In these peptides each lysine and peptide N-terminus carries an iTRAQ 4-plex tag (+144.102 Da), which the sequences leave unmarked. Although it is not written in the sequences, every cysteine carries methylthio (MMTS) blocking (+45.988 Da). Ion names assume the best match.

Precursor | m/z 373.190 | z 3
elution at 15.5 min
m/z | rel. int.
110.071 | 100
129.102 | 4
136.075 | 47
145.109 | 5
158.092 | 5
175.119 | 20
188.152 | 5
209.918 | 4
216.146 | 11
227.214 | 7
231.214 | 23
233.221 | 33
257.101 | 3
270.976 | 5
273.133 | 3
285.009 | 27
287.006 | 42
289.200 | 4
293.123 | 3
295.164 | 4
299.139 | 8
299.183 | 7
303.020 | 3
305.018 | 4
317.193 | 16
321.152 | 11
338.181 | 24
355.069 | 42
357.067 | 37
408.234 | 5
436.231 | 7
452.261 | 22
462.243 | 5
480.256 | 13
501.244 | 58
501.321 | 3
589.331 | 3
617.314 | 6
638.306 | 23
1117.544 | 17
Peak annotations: {"110.071": "immonium H", "501.244": "y(3)", "136.075": "immonium Y", "338.181": "y(2)", "638.306": "y(4)", "452.261": "a(3)", "175.119": "y(1)", "1117.544": "parent", "317.193": "b(2)", "480.256": "b(3)", "216.146": "b(1)", "321.152": "y(2)-NH3", "299.183": "b(2)-H2O", "617.314": "b(4)", "462.243": "b(3)-H2O", "188.152": "a(1)", "158.092": "y(1)-NH3", "145.109": "tag ion", "289.200": "a(2)"}
Match: ATYHYYR
Assignment confidence: firm, 99%
PTMs: only the fixed ones; Monoisotopic mass: 1116.5474 Da; Bond coverage: 6 of 6; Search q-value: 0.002; Residues whose order the peaks leave open: none

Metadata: The study covers Triticum aestivum and Triticum turgidum subsp. durum. Sample conditions: material: wholemeal flour (grain); extract: total extractable protein (50% 1-propanol, Tris-HCl, DTT), tryptic peptides; itraq mix: control cultivar (114, 116) and ATI-silenced line (115, 117). Proteins were cut into peptides with trypsin. Acquisition was done on Q Exactive HF.